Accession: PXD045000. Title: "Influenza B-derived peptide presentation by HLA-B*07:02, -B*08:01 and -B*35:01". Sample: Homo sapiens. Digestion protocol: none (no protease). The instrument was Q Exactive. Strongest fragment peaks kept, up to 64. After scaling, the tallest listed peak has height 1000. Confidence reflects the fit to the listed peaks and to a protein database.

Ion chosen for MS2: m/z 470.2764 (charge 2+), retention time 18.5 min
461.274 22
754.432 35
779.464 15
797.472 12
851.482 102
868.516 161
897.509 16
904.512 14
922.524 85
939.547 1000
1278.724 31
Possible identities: {"APGQLRRAA": "high, 90%"}
Modifications: none
Error: -2.9 ppm
Cleavages seen: 2 of 8
Source protein: Electron transfer flavoprotein subunit alpha, mitochondrial (ETFA, P13804)
Measured neutral mass: 938.538 Da
Peak assignments: y8 = 868.516, b7 = 779.464, y7-NH3 = 754.432, y8-NH3 = 851.482, p-H2O++ = 461.274, p = 939.547